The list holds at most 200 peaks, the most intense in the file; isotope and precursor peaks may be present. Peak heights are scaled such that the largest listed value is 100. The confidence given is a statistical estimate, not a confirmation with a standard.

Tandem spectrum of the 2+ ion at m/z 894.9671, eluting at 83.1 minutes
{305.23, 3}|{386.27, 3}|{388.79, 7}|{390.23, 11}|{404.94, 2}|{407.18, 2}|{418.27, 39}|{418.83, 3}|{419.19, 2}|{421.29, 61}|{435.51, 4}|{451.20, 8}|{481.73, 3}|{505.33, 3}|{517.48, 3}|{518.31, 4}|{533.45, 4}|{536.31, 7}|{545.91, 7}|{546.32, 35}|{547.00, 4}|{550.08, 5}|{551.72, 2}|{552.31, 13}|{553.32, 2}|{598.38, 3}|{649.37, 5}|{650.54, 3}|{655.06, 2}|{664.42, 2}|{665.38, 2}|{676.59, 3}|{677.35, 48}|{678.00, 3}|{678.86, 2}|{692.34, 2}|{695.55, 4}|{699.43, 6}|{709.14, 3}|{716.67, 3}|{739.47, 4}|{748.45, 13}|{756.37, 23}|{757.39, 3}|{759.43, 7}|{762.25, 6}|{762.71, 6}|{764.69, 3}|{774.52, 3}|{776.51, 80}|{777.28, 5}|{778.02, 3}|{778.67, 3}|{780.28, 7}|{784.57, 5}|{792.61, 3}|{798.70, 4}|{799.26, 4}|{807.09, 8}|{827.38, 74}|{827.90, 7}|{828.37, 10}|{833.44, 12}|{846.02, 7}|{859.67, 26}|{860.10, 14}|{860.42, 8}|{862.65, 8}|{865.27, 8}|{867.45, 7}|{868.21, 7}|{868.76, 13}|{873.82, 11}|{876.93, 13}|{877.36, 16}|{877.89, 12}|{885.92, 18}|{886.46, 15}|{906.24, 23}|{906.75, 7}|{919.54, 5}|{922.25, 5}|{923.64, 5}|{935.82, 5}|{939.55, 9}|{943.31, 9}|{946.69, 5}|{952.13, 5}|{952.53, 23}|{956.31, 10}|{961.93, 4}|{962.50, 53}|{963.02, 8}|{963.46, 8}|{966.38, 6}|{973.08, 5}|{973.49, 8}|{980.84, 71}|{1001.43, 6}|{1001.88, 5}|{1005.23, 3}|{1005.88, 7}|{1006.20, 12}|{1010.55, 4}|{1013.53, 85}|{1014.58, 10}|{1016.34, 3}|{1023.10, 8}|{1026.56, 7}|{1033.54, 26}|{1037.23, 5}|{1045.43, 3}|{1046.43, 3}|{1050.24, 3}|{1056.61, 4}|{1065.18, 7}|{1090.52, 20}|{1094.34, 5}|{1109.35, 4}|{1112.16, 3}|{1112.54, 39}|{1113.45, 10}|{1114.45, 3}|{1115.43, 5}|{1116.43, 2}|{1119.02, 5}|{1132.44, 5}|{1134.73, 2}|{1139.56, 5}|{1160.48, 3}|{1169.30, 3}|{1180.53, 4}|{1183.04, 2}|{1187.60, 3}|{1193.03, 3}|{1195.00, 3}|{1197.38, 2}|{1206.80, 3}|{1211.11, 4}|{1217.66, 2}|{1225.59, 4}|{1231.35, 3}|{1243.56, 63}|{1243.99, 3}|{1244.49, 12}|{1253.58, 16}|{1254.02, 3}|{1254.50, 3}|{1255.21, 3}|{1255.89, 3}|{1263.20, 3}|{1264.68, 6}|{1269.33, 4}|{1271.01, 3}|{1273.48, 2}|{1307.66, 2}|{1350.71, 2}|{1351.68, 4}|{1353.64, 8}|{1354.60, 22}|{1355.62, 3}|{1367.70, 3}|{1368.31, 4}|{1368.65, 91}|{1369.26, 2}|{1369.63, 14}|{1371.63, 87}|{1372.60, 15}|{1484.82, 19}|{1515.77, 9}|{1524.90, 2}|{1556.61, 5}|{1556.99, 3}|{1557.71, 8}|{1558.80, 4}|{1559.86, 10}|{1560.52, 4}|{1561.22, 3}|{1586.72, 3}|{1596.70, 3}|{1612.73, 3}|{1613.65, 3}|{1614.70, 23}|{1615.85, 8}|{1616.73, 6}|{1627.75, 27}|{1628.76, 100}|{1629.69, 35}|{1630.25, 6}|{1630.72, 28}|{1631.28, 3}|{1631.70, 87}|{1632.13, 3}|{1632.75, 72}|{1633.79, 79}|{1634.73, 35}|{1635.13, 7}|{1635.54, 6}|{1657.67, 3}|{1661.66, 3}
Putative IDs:
  [+304.2071]-LQMVGEAGYDFVR | 99%
Precursor error: -0.3 ppm | Bonds covered: 12 of 12 | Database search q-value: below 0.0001 | Organism: Streptomyces formicae | Neutral mass: 1787.920 Da
Fragment annotation: 390.23 a1, 418.27 b1, 421.29 y3, 536.31 y4, 546.32 b2, 649.37 a3, 677.35 b3, 748.45 a4, 756.37 y6, 757.39 y6 M+1, 759.43 b4-NH3, 776.51 b4, 827.38 y7, 833.44 b5, 885.92 p-H2O²⁺, 956.31 y8, 962.50 b6, 1013.53 y9, 1014.58 y9 M+1, 1033.54 b7, 1090.52 b8, 1112.54 y10, 1113.45 y10 M+1, 1243.56 y11, 1253.58 b9, 1350.71 b10-H2O, 1353.64 y12-H2O, 1354.60 y12-NH3, 1355.62 y12-NH3 M+1, 1368.65 b10, 1371.63 y12, 1372.60 y12 M+1, 1515.77 b11, 1614.70 b12, 1615.85 b12 M+1

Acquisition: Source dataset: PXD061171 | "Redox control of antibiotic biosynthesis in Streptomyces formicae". The sample material stems from Streptomyces formicae. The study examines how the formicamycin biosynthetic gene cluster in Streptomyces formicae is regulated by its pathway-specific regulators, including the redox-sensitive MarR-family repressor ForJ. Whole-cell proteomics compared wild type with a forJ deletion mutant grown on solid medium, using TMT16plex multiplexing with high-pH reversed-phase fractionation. Digest: trypsin. Instrument: Orbitrap Eclipse; fragmentation: CID. MS2 resolution: low (0.5 m/z tolerance).